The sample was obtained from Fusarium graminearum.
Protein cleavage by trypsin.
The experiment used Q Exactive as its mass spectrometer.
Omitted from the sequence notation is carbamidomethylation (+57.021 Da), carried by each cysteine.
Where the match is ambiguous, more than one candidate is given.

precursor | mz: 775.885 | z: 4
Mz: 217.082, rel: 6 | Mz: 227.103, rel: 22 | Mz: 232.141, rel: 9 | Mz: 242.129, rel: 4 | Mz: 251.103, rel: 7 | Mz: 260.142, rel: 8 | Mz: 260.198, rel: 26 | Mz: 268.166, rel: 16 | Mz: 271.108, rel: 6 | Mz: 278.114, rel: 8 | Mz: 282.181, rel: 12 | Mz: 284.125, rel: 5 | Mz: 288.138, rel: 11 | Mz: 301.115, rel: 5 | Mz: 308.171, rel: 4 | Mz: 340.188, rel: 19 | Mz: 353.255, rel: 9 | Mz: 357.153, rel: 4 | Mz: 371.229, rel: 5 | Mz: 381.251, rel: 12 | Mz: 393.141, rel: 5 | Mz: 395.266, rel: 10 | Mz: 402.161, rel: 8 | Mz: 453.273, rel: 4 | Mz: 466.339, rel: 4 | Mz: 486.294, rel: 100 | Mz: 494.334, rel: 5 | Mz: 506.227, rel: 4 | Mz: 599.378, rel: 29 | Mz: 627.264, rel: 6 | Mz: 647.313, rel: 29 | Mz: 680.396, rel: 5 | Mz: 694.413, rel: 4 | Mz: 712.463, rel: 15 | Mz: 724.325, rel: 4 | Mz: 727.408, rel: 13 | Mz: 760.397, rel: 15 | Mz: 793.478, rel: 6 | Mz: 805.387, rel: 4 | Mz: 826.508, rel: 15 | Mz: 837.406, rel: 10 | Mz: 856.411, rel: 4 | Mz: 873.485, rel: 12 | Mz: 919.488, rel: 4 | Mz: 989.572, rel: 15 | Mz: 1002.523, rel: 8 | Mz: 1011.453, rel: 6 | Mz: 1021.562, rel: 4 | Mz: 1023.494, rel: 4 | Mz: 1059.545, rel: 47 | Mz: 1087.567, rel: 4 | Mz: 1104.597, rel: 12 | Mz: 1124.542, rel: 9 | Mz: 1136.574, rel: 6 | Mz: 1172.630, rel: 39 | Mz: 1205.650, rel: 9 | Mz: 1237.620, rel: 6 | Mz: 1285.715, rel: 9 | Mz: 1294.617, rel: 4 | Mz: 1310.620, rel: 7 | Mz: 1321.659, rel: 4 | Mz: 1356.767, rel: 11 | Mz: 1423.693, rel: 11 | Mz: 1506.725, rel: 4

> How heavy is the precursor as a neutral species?
It is 3099.511 Da, since (m/z − 1.00728) × 4 gives that value.

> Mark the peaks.
486.29 (y4); 599.38 (y5); 260.20 (y2); 227.10 (internal PE); 340.19 (internal LPE); 826.51 (y7); 712.46 (y6); 760.40 (y13++); 989.57 (y8); 1104.60 (y9); 1423.69 (b12); 288.14 (b2); 1205.65 (y10); 1124.54 (b10); 402.16 (internal TGEN); 278.11 (internal YN); 260.14 (a2); 1310.62 (b11); 1011.45 (b9); 217.08 (internal SE); 301.12 (internal GEN); 393.14 (internal DYN); 371.23 (y3-H2O); 1087.57 (y9-NH3); 453.27 (internal LLPE); 357.15 (b3-H2O); 1506.73 (b13-H2O); 308.17 (internal LGH); 506.23 (b9++)

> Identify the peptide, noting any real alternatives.
WTSEEALGHIWLTGENATDYNLLPEIK
Match confidence: 0.99
Other possibilities: nothing close

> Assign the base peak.
m/z 486.294 = y4; the last 4 residues (PEIK), charge 1+.

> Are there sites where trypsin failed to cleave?
No missed cleavages.

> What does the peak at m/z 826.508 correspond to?
What appears at m/z 826.508 is y7, namely the last 7 residues (NLLPEIK), charge 1+.

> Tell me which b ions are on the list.
b2, b9, b10, b11 and b12.